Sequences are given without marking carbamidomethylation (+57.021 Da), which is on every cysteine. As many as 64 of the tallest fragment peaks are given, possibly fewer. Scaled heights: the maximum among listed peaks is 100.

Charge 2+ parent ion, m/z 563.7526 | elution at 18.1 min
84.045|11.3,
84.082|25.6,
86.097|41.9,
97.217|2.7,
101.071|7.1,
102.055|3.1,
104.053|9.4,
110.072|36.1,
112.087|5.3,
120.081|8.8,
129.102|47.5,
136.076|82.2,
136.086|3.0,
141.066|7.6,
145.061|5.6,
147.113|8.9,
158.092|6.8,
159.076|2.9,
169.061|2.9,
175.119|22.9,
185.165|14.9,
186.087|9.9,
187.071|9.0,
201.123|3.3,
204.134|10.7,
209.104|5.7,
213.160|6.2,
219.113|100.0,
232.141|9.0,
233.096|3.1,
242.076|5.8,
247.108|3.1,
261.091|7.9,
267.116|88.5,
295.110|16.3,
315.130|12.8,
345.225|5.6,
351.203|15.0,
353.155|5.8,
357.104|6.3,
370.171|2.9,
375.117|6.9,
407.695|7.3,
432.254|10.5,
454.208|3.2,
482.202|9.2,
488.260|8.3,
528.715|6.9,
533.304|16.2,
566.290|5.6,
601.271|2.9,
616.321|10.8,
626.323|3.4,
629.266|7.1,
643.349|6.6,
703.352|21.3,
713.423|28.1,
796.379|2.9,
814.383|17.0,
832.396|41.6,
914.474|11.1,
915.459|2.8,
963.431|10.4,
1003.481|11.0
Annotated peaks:
| m/z | ion |
|---|---|
| 147.113 | y(1) |
| 204.134 | y(2) |
| 351.203 | y(3) |
| 488.260 | y(4) |
| 616.321 | y(6) |
| 703.352 | y(7) |
| 832.396 | y(8) |
| 963.431 | y(9) |
| 295.110 | b(2) |
| 129.102 | y(1)-H2O |
| 814.383 | y(8)-H2O |
| 407.695 | y(8)-H2O 2+ |
| 267.116 | a(2) |
| 145.061 | internal-SG |
| 209.104 | internal-AH |
| 233.096 | internal-ME-CO |
| 261.091 | internal-ME |
| 353.155 | internal-SGAH |
| 84.045 | imm. E-H2O |
| 84.082 | imm. K-NH3 |
| 102.055 | imm. E |
| 104.053 | imm. M |
| 110.072 | imm. H |
| 120.081 | imm. F |
| 136.076 | imm. Y |
Proposed sequence: YMESGAHFGK
Confidence in the match: 99%
Not ruled out: none in contention
Mods: none; Theoretical neutral mass: 1125.4913 Da; Error: -0.6 ppm; Explained intensity: 54%; Bonds covered: 8 of 9; From protein: Oxidoreductase, zinc-binding dehydrogenase family (MXAN_2282, Q1DA20); Protein's organism: Myxococcus xanthus; Residues the ladder does not order: G5-A6

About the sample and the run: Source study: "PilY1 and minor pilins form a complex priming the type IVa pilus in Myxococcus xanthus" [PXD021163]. Organism of origin: Myxococcus xanthus DK 1622. Conditions of this sample: strain: DK1622 derivative. Protein digestion was performed with trypsin. The spectra were recorded on Q Exactive.